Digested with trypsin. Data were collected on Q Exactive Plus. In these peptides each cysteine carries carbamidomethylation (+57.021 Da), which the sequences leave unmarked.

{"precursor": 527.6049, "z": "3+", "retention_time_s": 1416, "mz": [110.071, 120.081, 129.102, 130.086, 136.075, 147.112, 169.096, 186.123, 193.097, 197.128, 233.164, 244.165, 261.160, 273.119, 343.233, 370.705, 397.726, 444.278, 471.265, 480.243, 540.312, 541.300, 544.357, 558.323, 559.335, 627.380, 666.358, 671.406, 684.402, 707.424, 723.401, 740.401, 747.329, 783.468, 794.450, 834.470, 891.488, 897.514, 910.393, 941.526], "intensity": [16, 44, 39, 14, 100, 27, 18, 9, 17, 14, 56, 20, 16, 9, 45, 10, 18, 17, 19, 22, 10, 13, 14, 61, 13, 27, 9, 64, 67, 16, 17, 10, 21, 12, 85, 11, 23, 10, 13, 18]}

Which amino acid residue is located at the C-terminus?
That is lysine (K).

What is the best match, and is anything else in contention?
MKETAEGYLNTPVK
Assignment confidence: 0.99
Also possible: nothing close

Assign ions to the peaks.
147.11 = y1 | 343.23 = y3 | 444.28 = y4 | 558.32 = y5 | 671.41 = y6 | 834.47 = y7 | 891.49 = y8 | 747.33 = b7 | 910.39 = b8 | 129.10 = y1-H2O | 130.09 = y1-NH3 | 540.31 = y5-H2O | 541.30 = y5-NH3 | 197.13 = internal PV | 136.08 = Imm-Y